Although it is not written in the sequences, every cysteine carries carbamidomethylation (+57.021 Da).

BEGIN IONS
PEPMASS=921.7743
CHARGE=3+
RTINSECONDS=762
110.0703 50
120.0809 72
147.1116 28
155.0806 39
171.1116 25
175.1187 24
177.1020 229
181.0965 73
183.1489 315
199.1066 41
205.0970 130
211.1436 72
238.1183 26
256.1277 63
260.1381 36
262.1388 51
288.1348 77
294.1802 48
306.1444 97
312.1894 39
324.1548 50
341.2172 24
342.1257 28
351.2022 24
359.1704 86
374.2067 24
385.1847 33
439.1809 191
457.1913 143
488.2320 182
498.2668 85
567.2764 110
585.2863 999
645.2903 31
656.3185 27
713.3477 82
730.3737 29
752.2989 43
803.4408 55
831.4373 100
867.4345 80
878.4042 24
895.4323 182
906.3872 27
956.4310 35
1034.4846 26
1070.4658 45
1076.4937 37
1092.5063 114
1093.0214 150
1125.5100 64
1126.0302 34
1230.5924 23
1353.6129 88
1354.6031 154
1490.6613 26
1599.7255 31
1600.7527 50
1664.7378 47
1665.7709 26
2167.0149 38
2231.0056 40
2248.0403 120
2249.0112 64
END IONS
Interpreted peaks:
110.0703 H immonium
120.0809 F immonium
147.1116 y1
155.0806 internal PG
171.1116 internal TP-CO
177.1020 a2
181.0965 internal TP-H2O
183.1489 internal PI-CO
199.1066 internal TP
205.0970 b2
211.1436 internal PI
238.1183 internal PGT-H2O
256.1277 internal PGT
262.1388 y2
288.1348 b3-H2O
294.1802 internal TPI-H2O
306.1444 b3
312.1894 internal TPI
324.1548 internal PPE
342.1257 internal PED
385.1847 b4-H2O
439.1809 internal PPED
488.2320 y4
498.2668 b5-H2O
567.2764 y5-H2O
585.2863 y5
645.2903 internal PGTIEM[Oxidation]
656.3185 y6
713.3477 y7
895.4323 b16-H2O 2+
956.4310 y9
1070.4658 y10
1353.6129 y12
1490.6613 y13
2231.0056 y20-NH3
2248.0403 y20
Top candidate: GFTPIPGTIEM[Oxidation]LHPWNNEGAPPEDK - near certain
PTMs: oxidation on M11 | Molecular formula: C124H183N31O39S | Monoisotopic mass: 2762.3010 Da | Precursor mass error: +0.0 ppm | Intensity explained: 71% | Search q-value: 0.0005 | Precursor neutral mass: 2762.301 Da | Order not fixed by the main ion series: G1-F2, P4-I5, P6-L12, P14-W15, N17-E18, P22-E23

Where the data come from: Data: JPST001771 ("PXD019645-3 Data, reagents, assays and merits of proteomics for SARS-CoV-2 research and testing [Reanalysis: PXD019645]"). Sample details: material: cells. Enzyme: trypsin. Instrument of acquisition: Orbitrap Fusion Lumos.